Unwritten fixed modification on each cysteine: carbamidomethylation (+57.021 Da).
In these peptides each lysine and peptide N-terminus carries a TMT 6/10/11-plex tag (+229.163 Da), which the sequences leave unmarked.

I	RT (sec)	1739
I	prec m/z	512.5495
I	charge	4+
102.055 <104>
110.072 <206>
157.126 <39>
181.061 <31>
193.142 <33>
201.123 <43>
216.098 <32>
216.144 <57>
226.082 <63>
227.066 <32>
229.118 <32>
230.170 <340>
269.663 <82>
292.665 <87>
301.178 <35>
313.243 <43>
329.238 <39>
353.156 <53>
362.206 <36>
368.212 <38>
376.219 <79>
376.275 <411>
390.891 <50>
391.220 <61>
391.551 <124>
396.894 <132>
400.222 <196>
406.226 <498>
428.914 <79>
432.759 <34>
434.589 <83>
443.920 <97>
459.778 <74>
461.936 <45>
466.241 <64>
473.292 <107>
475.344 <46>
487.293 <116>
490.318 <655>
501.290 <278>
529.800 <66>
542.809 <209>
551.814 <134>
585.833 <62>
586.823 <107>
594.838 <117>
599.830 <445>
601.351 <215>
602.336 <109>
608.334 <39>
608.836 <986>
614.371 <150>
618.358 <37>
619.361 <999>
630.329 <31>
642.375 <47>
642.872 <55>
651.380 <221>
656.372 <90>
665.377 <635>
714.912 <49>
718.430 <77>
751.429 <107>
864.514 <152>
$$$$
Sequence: VLGDHLHTNLVENK (99%)
Modified residues: only the fixed ones
Chemical formula: C85[13C]8H153N23[15N]2O26
Intensity explained: 77%
Backbone bonds with an ion: 11 of 13
Protein match: Glutamine synthetase (DQK91_03950, A0A6P1ZJN8)
Protein positions: 412-425
Species: Oceanidesulfovibrio marinus
Precursor neutral mass: 2046.169 Da
Residues the ladder does not order: L2-D4
Peak annotations: 102.055 [Imm-E], 110.072 [Imm-H], 201.123 [internal VE-CO], 216.098 [internal TN], 229.118 [internal VE], 230.170 [whole tag], 301.178 [y3-H2O^2+], 329.238 [b1], 353.156 [internal HTN], 368.212 [b8^3+], 376.219 [b5^2+], 376.275 [y1], 406.226 [b9^3+], 432.759 [b6^2+], 443.920 [b10^3+], 466.241 [internal LHTN], 473.292 [y2-NH3], 490.318 [y2], 501.290 [b7^2+], 542.809 [b8-H2O^2+], 551.814 [b8^2+], 599.830 [b9-H2O^2+], 601.351 [y3-H2O], 602.336 [y3-NH3], 608.836 [b9^2+], 614.371 [b4], 619.361 [y3], 656.372 [b10-H2O^2+], 665.377 [b10^2+], 714.912 [b11^2+], 718.430 [y4], 751.429 [b5], 864.514 [b6]

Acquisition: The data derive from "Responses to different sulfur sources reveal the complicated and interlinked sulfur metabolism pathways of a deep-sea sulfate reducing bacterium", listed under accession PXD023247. The sample was obtained from Oceanidesulfovibrio marinus. Enzyme used for proteolysis: trypsin. Instrument used: Q Exactive Plus. Fragmentation used: HCD.